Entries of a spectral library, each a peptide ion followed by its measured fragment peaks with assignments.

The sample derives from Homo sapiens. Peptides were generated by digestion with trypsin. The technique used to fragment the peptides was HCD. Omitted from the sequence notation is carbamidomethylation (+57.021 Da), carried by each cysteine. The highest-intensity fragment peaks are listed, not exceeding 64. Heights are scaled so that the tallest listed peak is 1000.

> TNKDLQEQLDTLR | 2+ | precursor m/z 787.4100
```
- 101.071 (122) Imm-Q
- 102.055 (97) Imm-E
- 110.072 (242)
- 116.071 (37)
- 120.081 (257)
- 129.066 (120)
- 129.102 (1000)
- 130.087 (199)
- 136.076 (317)
- 138.055 (93)
- 147.113 (308)
- 171.076 (46)
- 175.119 (483) y1
- 178.053 (129)
- 187.144 (96) int(TL-CO)
- 197.129 (95) int(TL-H2O)
- 199.071 (42) b2-NH3
- 199.108 (48)
- 201.124 (43) int(DL-CO)
- 209.091 (72)
- 210.026 (216)
- 213.087 (41)
- 215.139 (85) int(TL)
- 216.098 (189) b2
- 216.121 (75)
- 217.083 (40) int(DT)
- 225.100 (40)
- 226.119 (283)
- 228.134 (39)
- 229.118 (41) int(DL)
- 244.130 (104) int(KD)
- 288.204 (54) y2
- 290.160 (54)
- 309.158 (43)
- 310.176 (90)
- 327.167 (43) b3-NH3
- 327.204 (39)
- 357.175 (36) int(DLQ)
- 369.140 (78)
- 389.251 (382) y3
- 397.208 (97)
- 424.186 (37)
- 441.208 (48) b4-H2O
- 442.194 (117) b4-NH3
- 459.222 (206) b4
- 468.245 (49)
- 504.277 (139) y4
- 555.278 (49) b5-NH3
- 617.359 (120) y5
- 679.866 (108) y11^2
- 745.424 (189) y6
- 778.403 (37) parent-H2O^2
- 840.412 (44)
- 856.444 (85) y7-H2O
- 874.465 (396) y7
- 984.515 (49) y8-H2O
- 985.496 (104) y8-NH3
- 986.503 (109) y8-NH3 M+1
- 1002.523 (284) y8
- 1003.512 (143)
- 1115.606 (378) y9
- 1230.631 (473) y10
- 1232.624 (51)
- 1359.728 (37)
```
Confidence: secure, 99%